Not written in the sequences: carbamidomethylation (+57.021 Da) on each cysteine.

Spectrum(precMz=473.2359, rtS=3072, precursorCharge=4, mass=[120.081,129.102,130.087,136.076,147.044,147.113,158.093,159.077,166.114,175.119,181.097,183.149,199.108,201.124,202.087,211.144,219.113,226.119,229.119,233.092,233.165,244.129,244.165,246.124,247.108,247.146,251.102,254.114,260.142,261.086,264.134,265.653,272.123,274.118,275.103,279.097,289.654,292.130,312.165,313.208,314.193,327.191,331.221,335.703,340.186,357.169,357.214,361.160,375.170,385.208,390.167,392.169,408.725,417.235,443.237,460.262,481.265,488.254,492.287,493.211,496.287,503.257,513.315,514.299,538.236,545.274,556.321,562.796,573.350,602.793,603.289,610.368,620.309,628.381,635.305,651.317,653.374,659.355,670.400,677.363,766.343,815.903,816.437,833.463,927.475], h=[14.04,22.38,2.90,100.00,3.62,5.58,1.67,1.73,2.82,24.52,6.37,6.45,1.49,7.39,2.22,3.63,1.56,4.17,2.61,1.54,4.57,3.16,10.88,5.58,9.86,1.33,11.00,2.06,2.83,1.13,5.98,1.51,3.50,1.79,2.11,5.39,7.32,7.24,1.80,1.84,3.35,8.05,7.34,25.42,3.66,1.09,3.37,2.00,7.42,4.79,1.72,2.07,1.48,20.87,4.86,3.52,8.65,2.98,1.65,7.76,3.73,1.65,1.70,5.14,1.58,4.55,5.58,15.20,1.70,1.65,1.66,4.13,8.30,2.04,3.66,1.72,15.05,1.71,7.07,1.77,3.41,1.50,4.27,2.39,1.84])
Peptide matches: {"MKDLYDYQYPIERR": 0.99}
Modified residues: none | Calculated monoisotopic mass: 1888.9142 Da | Precursor mass error: +0.2 ppm | Share of listed intensity explained: 67% | Backbone bonds with an ion: 12 of 13 | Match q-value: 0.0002 | Source protein: Cytoplasmic filament protein A (cfpA, Q73PF7) | Location: 508-521 | Neutral mass: 1888.914 Da | Residues the ladder does not order: M1-K2
Peak identities:
175.119 y1+
331.221 y2+
166.114 y2++
460.262 y3+
573.350 y4+
670.400 y5+
335.703 y5++
833.463 y6+
417.235 y6++
481.265 y7++
562.796 y8++
620.309 y9++
815.903 y12++
260.142 b2+
375.170 b3+
488.254 b4+
651.317 b5+
766.343 b6+
158.093 y1-NH3+
313.208 y2-H2O+
314.193 y2-NH3+
443.237 y3-NH3+
556.321 y4-NH3+
653.374 y5-NH3+
327.191 y5-NH3++
816.437 y6-NH3+
408.725 y6-NH3++
183.149 int(PI-CO)
201.124 int(DL-CO)
211.144 int(PI)
229.119 int(DL)
244.129 int(KD)
251.102 int(YD-CO)
264.134 int(YQ-CO)
279.097 int(YD)
292.130 int(YQ)
340.186 int(PIE)
357.214 int(KDL)
496.287 int(PIER)
136.076 Y immonium

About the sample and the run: organism=Treponema denticola ATCC 35405. Sample conditions: strain: ATCC 35405. The protein sample was treated with trypsin for digestion. Measurements were performed with Q Exactive as the instrument.